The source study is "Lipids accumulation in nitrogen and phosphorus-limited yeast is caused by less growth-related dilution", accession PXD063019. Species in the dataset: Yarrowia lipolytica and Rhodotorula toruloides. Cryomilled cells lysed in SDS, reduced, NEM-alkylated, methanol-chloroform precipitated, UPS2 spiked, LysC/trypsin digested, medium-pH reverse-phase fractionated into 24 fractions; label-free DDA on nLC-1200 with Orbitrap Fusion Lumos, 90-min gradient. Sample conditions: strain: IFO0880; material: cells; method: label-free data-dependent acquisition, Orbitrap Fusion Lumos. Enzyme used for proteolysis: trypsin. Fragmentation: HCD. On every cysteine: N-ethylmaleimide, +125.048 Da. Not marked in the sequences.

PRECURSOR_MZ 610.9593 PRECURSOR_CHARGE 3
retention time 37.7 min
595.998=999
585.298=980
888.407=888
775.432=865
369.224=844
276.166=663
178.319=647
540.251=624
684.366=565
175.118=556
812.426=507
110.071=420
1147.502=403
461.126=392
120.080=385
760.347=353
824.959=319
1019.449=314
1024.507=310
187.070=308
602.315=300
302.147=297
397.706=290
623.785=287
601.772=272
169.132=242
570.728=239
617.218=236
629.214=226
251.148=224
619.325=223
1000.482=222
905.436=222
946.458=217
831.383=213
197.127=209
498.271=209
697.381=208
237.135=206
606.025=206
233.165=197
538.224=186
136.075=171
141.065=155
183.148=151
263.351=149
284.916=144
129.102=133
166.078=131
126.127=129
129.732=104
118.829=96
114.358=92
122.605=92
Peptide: RGGNGGFGGAGMQVSEPPR
Match confidence: firm, 99%
Molecular formula: C75H119N27O25S | Calculated mass: 1829.8591 Da | Matched intensity: 39% | Backbone bonds with an ion: 9 of 18 | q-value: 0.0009 | Observed mass: 1829.856 Da | Residues whose order the peaks leave open: R1-G9
Explained peaks:
| m/z | ion |
|---|---|
| 585.298 | y5 |
| 888.407 | b11 |
| 369.224 | y3 |
| 684.366 | y6 |
| 175.118 | y1 |
| 812.426 | y7 |
| 1147.502 | b13 |
| 120.080 | imm F |
| 760.347 | b9 |
| 1019.449 | b12 |
| 397.706 | y7-H2O++ |
| 623.785 | b14++ |
| 1000.482 | y9 |
| 831.383 | b10 |
| 498.271 | y4 |